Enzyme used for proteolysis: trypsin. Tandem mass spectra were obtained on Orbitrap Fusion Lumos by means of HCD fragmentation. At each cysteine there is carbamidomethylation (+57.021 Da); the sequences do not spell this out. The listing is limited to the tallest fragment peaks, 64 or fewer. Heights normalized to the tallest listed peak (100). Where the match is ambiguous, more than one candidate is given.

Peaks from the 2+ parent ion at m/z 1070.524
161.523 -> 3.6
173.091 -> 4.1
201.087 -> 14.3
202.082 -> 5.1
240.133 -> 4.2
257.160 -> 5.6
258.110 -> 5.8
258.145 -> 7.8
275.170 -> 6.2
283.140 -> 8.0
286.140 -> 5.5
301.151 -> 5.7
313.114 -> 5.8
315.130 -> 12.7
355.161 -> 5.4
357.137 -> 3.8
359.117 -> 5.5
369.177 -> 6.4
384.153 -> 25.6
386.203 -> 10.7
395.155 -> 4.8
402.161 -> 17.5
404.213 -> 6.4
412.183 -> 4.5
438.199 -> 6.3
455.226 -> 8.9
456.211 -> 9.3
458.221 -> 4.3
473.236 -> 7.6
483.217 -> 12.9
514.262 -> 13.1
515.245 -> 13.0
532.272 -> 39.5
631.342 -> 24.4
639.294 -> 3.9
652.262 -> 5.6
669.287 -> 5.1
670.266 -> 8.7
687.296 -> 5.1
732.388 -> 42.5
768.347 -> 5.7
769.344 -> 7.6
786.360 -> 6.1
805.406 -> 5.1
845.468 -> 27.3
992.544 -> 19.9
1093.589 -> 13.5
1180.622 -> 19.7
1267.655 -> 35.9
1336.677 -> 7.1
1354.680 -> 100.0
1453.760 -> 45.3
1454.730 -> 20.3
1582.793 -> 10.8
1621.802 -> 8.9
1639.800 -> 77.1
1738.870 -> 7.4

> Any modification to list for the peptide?
No, none.

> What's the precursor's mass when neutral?
Multiplying (m/z − 1.00728) by 2 gives a neutral mass of 2139.033 Da.

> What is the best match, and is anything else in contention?
AENSVGEVSSSTFLTVQEQK
Conf.: confident, 99%
Runners-up: none close

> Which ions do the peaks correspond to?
{"275.170": "y(2) +QK", "404.213": "y(3) +E", "532.272": "y(4) +Q", "631.342": "y(5) +V", "732.388": "y(6) +T", "845.468": "y(7) +L", "992.544": "y(8) +F", "1093.589": "y(9) +T", "1180.622": "y(10) +S", "1267.655": "y(11) +S", "1354.680": "y(12) +S", "1453.760": "y(13) +V", "1582.793": "y(14) +E", "1639.800": "y(15) +G", "1738.870": "y(16) +V", "201.087": "b(2) +AE", "315.130": "b(3) +N", "402.161": "b(4) +S", "687.296": "b(7) +VGE", "786.360": "b(8) +V", "257.160": "y(2)-H2O", "258.145": "y(2)-NH3", "386.203": "y(3)-H2O", "514.262": "y(4)-H2O", "515.245": "y(4)-NH3", "1336.677": "y(12)-H2O", "1621.802": "y(15)-H2O", "384.153": "b(4)-H2O", "483.217": "b(5)-H2O", "669.287": "b(7)-H2O", "670.266": "b(7)-NH3", "768.347": "b(8)-H2O", "769.344": "b(8)-NH3", "173.091": "a(2)", "202.082": "internal NS", "258.110": "internal QE", "283.140": "internal NSV-H2O", "286.140": "internal VGE", "301.151": "internal NSV", "458.221": "internal TVQE"}